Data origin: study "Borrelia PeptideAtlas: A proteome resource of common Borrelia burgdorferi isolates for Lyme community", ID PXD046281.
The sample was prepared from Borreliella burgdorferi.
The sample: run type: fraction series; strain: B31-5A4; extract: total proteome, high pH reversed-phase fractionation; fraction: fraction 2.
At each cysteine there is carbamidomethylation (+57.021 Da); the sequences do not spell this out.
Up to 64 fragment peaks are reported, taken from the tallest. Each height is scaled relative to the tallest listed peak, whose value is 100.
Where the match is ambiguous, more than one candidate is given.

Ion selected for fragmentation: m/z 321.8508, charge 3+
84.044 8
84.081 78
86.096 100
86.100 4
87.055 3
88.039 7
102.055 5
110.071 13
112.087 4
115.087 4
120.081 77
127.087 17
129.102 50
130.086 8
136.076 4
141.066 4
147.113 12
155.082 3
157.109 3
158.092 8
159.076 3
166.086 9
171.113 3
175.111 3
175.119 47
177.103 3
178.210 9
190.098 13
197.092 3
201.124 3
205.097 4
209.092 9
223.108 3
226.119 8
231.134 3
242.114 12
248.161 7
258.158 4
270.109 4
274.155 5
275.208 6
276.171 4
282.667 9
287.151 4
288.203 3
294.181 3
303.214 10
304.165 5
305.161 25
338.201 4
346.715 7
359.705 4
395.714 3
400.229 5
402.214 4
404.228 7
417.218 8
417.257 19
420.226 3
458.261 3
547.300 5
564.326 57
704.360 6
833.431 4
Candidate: (ac)-PFIFNRK
How sure: very high
Backbone bonds with an ion: 4 of 6
Neutral mass: 962.531 Da
Stretches of unproven order: P1-I3
Peak labels: Imm-L/I (86.096) | Imm-K-17 (84.081) | Imm-F (120.081) | y4 (564.326) | y1-18 (129.102) | y3 (417.257) | y1 (147.113) | y2 (303.214) | y4^2 (282.667) | y1-17 (130.086) | y6-17^2 (404.228) | y4-17^2 (274.155) | Imm-R-17 (112.087) | Imm-N (87.055)